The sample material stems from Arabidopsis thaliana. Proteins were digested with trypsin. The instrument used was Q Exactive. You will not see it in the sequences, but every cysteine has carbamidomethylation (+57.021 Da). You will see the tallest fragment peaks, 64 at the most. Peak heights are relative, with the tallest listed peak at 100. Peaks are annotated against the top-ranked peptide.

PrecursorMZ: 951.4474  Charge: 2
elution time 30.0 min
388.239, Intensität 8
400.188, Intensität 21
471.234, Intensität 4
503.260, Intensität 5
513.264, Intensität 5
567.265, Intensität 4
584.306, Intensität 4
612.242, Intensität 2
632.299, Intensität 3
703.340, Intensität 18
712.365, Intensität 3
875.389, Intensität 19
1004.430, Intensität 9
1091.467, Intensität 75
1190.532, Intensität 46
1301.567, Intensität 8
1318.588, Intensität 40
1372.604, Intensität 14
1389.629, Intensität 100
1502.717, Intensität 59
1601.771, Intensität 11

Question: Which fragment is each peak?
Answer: y4 503.26 | y5 632.30 | y6 703.34 | y8 875.39 | y9 1004.43 | y10 1091.47 | y11 1190.53 | y12 1318.59 | y13 1389.63 | y14 1502.72 | y15 1601.77 | b4 400.19 | b5 513.26 | b6 584.31 | b7 712.37 | y12-NH3 1301.57 | y13-NH3 1372.60

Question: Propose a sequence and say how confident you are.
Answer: NGEVIAQVSEGDAEDVNR
Confidence: 0.99